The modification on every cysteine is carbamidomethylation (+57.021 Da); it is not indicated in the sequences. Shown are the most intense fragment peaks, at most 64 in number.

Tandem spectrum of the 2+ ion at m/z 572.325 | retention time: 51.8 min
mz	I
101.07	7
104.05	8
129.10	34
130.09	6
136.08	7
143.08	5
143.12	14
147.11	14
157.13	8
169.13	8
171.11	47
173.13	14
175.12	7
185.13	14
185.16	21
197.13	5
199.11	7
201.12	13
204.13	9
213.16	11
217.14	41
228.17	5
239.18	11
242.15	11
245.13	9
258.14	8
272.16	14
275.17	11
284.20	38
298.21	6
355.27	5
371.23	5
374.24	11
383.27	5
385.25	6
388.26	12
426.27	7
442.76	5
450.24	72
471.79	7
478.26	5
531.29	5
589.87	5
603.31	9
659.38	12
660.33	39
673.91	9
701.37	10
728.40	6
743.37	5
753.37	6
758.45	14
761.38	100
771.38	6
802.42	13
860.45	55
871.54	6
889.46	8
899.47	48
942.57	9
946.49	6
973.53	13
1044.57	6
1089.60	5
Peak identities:
y1 +K	147.11
y2 +G	204.13
y4 +GI	374.24
y7 +GGD	603.31
y8 +G	660.33
y9 +T	761.38
y10 +V	860.45
y11 +I	973.53
y12 +A	1044.57
b2 +VA	171.11
b3 +I	284.20
b4 +V	383.27
y1-H2O	129.10
y1-NH3	130.09
y9-H2O	743.37
y11-H2O++	478.26
a2	143.12
a4	355.27
internal-VTG	258.14
internal-IVTG	371.23
Likeliest peptide: VAIVTGGGDGIGK
Estimated probability: 90%
Chemical formula: C49H86N14O17; Intensity explained: 45%; Residues the ladder does not order: G7-D9, G10-I11
Probable second peptide in the scan: SLALVKDQLR (2+, m/z 571.85): y1 175.12, b2 201.12, b3 272.16, b4 385.25, y4 531.29, y5 659.38, y6 758.45, y7 871.54, y8 942.57

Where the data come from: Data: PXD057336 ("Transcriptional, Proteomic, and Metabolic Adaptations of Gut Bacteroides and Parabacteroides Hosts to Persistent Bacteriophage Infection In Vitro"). Digestion enzyme: trypsin. Instrument and fragmentation method: Orbitrap Exploris 480, HCD.